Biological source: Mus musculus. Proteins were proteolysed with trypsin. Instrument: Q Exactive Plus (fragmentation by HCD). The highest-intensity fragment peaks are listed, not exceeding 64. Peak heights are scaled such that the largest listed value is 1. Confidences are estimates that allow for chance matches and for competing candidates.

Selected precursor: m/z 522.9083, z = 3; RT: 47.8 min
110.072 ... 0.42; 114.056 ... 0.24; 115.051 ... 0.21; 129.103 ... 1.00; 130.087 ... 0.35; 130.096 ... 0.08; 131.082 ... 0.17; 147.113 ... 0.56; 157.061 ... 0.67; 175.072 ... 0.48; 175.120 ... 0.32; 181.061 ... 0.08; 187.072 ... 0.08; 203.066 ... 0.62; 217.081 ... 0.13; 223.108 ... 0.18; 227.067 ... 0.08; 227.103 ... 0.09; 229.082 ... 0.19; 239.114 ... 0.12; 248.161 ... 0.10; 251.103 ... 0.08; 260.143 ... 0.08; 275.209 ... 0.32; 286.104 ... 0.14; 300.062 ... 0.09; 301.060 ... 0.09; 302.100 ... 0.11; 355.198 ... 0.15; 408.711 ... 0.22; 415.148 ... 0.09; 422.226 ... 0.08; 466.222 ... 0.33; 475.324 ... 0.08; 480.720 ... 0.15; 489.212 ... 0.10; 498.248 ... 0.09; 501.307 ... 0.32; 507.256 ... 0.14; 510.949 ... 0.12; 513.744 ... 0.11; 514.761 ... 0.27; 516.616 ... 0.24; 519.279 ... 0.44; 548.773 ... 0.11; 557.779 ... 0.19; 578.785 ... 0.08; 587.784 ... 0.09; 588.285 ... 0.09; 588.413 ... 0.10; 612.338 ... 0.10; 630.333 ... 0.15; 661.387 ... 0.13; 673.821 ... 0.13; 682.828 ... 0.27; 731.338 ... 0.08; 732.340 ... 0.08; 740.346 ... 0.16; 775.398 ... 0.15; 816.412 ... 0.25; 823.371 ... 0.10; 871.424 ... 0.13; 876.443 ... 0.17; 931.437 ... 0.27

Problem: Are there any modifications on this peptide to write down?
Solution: Negative.

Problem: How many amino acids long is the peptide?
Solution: 14 residues long.

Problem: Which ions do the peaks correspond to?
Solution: 147.11 y1, 248.16 y2, 422.23 y4, 519.28 y5, 260.14 y5²⁺, 775.40 y7, 876.44 y8, 507.26 y9²⁺, 557.78 y10²⁺, 682.83 y12²⁺, 740.35 y13²⁺, 203.07 b2, 129.10 y1-H2O, 130.09 y1-NH3, 498.25 y9-H2O²⁺, 548.77 y10-H2O²⁺, 673.82 y12-H2O²⁺, 731.34 y13-H2O²⁺, 175.07 a2, 489.21 int(SYTH), 110.07 immonium H

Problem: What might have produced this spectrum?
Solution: SDSYTHTQQPSSTK
Est. probability: 99%
Runners-up: n/a